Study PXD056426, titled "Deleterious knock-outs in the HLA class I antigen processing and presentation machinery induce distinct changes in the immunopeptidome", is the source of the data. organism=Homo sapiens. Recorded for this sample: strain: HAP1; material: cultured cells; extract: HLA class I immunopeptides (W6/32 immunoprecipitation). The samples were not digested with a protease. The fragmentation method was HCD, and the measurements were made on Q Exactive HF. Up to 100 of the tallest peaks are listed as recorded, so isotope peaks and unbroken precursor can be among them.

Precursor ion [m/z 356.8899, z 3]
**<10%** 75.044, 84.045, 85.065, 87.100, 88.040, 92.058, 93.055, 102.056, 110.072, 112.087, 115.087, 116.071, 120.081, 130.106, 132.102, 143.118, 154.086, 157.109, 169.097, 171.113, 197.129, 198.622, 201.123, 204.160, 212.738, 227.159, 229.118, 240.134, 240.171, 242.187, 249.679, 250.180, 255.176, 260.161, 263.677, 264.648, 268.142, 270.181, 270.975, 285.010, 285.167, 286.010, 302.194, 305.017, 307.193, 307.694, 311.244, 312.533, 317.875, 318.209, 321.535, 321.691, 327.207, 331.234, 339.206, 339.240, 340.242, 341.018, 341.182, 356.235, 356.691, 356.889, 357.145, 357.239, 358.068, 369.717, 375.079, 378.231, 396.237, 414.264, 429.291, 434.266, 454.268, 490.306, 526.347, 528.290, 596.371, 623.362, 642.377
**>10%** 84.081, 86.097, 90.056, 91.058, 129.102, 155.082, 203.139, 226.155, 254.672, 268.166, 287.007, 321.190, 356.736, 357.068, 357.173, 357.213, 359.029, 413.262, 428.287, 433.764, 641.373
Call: RQKLDPKIA (confidence 99%)
Theoretical neutral mass: 1067.6451 Da
Error: +2.6 ppm
Intensity explained: 37%
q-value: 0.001
Neutral mass: 1067.648 Da
Annotated peaks:
y1 +A	90.056
y2 +I	203.139
y3 +K	331.234
y4 +P	428.287
b2 +RQ	285.167
b3 +K	413.262
b4 +L	526.347
b4^2	263.677
b5 +D	641.373
b5^2	321.190
b6^2 +P	369.717
b7^2 +K	433.764
b8^2 +I	490.306
b2-17	268.142
b3-17	396.237
b3-17^2	198.622
b4-18^2	254.672
b5-18	623.362
p^3	356.889
internal-PKI	339.240
internal-DPK	341.182
internal-KLD	357.213
internal-KLDP	454.268
imm Q-17	84.045
imm K-17	84.081
imm L/I	86.097
imm D	88.040
imm R-17	112.087
imm L/I+i	87.100
b4-18^2+i	255.176
b5^2+i	321.691
internal-PKI+i	340.242
b3+i	414.264
y4+i	429.291
b7^2+i	434.266
b5+i	642.377